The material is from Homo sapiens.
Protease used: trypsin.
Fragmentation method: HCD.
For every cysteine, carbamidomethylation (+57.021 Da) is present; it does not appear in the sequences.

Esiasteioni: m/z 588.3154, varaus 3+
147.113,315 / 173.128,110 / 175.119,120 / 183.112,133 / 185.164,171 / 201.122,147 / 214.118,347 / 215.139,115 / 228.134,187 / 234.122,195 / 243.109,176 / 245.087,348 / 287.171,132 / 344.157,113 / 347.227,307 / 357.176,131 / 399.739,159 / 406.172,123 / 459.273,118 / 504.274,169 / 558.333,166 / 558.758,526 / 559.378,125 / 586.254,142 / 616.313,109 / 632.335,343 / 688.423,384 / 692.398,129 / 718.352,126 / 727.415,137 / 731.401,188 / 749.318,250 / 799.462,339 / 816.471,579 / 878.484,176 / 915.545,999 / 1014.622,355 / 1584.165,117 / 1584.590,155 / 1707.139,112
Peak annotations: {"y1": 147.113, "y3": 347.227, "y5": 559.378, "y6": 688.423, "y7": 816.471, "y8": 915.545, "y9": 1014.622, "b3": 245.087, "b4": 344.157, "b6": 586.254, "b7": 749.318, "y7-NH3": 799.462, "y7-H2O²⁺": 399.739, "internal-LS-CO": 173.128, "internal-LS-H2O": 183.112, "internal-LS": 201.122, "internal-VN": 214.118, "internal-VQ": 228.134, "internal-NQ": 243.109, "internal-VQE": 357.176, "internal-NQY": 406.172}
First choice: [Carbamyl]-SGGVNQYVVQEVLSIK
Est. probability: 99%
Other contenders: none found
Modifications: carbamylation on the N-terminus
Molecular formula: C77H127N21O26
Precursor error: -1.0 ppm
Share of listed intensity explained: 64%
Bond coverage: 10 of 15
Protein's organism: Homo sapiens
Observed mass: 1761.924 Da
Residues the ladder does not order: S1-G3, N5-Q6, V12-L13, S14-I15